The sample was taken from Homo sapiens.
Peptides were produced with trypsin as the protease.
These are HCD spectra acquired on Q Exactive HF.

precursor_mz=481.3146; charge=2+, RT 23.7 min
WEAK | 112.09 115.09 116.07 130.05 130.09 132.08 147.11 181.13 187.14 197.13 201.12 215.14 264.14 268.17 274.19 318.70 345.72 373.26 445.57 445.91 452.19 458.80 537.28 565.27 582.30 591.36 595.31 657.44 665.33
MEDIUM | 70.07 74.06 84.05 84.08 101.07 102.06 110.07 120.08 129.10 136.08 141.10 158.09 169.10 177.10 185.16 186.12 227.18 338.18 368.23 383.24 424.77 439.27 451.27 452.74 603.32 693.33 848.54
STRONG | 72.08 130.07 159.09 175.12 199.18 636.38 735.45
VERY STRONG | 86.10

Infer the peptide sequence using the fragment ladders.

Precursor: m/z 481.3146; charge: 2+; neutral mass: 960.615 Da.

The y series is read from the C-terminus and starts from water plus a proton (19.018):
y1 175.12: +156.10 = R
y2 338.18: +163.06 = Y
y3 451.27: +113.09 = L/I
y4 636.38: +185.11 = K(+57.02)
y5 735.45: +99.07 = V
y6 848.54: +113.09 = L/I
Last y -> MH+ (whole peptide): 113.08 = L/I

Spectrum assigned to LLVK[Carbamidomethyl]LYR (calc. 960.612 Da). The steps do not tell L from I, so the letters chosen there are not shown by the ladders.

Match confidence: fairly high, 90%
Ions assigned: y1 (175.12), y2 (338.18), y3 (451.27), y4 (636.38), y4++ (318.70), y5 (735.45), y5++ (368.23), y6 (848.54), y6++ (424.77), b2 (227.18), y1-NH3 (158.09), a2 (199.18), Imm-V (72.08), Imm-L/I (86.10), Imm-R-NH3 (112.09), Imm-Y (136.08)